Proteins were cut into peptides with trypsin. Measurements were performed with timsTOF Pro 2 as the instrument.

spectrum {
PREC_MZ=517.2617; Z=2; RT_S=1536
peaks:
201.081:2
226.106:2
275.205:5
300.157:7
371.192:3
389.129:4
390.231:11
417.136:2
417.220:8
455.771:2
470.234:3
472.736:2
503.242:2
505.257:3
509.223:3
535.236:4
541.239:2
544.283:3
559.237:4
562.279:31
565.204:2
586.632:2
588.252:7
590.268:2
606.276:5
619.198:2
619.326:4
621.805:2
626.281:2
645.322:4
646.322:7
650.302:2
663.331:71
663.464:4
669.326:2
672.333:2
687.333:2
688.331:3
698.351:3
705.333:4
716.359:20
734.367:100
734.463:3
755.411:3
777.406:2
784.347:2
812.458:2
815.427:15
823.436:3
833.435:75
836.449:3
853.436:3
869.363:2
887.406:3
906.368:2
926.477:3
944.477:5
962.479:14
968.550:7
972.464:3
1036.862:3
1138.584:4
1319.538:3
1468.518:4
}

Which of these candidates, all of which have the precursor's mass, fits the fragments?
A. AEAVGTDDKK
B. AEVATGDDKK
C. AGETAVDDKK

Select B (AEVATGDDKK). Looking at matched b and y ions, we get 9 for A, 12 for B and 5 for C.

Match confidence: secure, 99%
Fragment annotation: y7+ (734.367), y8+ (833.435), y6+ (663.331), y5+ (562.279), y7-H2O+ (716.359), y8-H2O+ (815.427), y9+ (962.479), y3+ (390.231), y8++ (417.220), b3+ (300.157), y2+ (275.205), y9-H2O+ (944.477), y6-H2O+ (645.322), internal TGDD (389.129), y4+ (505.257), b9+ (887.406), b4+ (371.192), y9-H2O++ (472.736), b7-H2O+ (626.281)